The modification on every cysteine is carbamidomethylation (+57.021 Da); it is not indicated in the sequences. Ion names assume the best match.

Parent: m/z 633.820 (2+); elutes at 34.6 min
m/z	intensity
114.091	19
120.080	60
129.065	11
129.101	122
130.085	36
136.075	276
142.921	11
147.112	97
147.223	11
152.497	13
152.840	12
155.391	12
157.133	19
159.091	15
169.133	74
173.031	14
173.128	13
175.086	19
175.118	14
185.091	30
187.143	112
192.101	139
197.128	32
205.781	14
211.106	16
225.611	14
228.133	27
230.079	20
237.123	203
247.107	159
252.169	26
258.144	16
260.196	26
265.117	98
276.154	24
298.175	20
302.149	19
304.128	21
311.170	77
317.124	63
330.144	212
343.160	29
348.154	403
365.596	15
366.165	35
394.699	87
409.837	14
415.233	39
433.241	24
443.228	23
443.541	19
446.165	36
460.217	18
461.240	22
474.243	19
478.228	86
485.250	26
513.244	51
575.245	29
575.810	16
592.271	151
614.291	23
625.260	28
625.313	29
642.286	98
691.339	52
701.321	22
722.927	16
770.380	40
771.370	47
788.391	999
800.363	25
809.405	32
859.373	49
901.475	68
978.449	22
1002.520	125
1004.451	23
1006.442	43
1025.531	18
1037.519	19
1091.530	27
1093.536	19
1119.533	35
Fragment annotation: 147.112 = y1, 276.154 = y2, 478.228 = y3, 592.271 = y4, 691.339 = y5, 788.391 = y6, 394.699 = y6++, 901.475 = y7, 1002.520 = y8, 265.117 = b2, 366.165 = b3, 129.101 = y1-H2O, 130.085 = y1-NH3, 258.144 = y2-H2O, 460.217 = y3-H2O, 575.245 = y4-NH3, 770.380 = y6-H2O, 771.370 = y6-NH3, 247.107 = b2-H2O, 348.154 = b3-H2O, 461.240 = b4-H2O, 237.123 = a2, 169.133 = internal PV-CO, 197.128 = internal PV, 311.170 = internal PVN, 317.124 = internal NW(+15.99), 446.165 = internal NW(+15.99)E, 513.244 = internal PVNW(+15.99), 642.286 = internal PVNW(+15.99)E, 136.075 = imm Y, 159.091 = imm W
Proposed peptide: YTTIPVNW(+15.99)EK (confidence 90%)
Mods: oxidation on W8; Formula: C59H87N13O18; Theoretical neutral mass: 1265.6292 Da; Intensity explained: 70%; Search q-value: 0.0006; Source protein: Polysaccharide export protein (Fjoh_0353, A5FN31); Protein positions: 689-698; Species: Flavobacterium johnsoniae; Neutral mass: 1265.625 Da; Stretches of unproven order: Y1-T2

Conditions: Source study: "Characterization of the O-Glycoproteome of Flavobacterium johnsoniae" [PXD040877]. The sample originates from Flavobacterium johnsoniae UW101. Conditions of this sample: strain: UW101; extract: SDS-PAGE gel bands, trypsin digest. The sample was digested using trypsin. Acquired on Orbitrap Fusion Lumos.